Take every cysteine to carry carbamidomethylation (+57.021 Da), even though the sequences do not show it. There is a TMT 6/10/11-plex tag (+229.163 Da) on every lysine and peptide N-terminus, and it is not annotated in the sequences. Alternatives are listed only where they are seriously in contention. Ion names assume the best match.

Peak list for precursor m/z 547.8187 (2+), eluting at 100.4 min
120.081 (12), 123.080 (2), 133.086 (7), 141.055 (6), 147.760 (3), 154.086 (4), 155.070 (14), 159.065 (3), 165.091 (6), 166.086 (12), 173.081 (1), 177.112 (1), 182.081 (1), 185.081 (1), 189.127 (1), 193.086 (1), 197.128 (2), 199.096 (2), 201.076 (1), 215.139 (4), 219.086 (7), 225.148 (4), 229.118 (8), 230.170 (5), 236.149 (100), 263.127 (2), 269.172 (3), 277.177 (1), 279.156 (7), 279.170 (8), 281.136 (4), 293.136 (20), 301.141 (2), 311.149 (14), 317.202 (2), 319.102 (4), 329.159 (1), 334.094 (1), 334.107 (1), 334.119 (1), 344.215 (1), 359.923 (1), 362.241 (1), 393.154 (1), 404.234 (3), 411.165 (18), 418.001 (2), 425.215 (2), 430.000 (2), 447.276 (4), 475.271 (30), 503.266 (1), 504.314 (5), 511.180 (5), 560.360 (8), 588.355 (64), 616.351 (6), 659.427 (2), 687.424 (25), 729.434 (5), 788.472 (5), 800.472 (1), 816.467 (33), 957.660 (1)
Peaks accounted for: 166.086 is y1 +F, 279.170 is y2 +I, 317.202 is b1 +S, 404.234 is b2 +S, 475.271 is b3 +A, 588.355 is b4 +I, 687.424 is b5 +V, 816.467 is b6 +E, 447.276 is a3, 560.360 is a4, 659.427 is a5, 788.472 is a6, 120.081 is F immonium, 230.170 is whole tag
Best match: SSAIVEIF
ID confidence: 99%
Elemental formula: C48[13C]4H84N9[15N]O15; Calculated mass: 1093.6222 Da; Mass error: +0.6 ppm; Source protein: LIM domain and actin-binding protein 1 (LIMA1, Q9UHB6); Residues: 31-38; Taxon: Homo sapiens; Measured neutral mass: 1093.623 Da; Peptide ends: one end was not made by the enzyme; Stretches of unproven order: none

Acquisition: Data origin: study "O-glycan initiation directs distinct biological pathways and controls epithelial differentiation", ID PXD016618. Sample organism: Homo sapiens. Sample conditions: run type: fraction series; strain: HaCaT; material: keratinocyte cell line; extract: Jacalin lectin enriched desialylated O-glycopeptides; method: TMT10plex, Orbitrap Fusion, HCD/ETD; mixed conditions: wild type, GALNT1 knockout, GALNT2 knockout, GALNT3 knockout (three clones each); fraction: high pH fraction 4. The protease used was trypsin.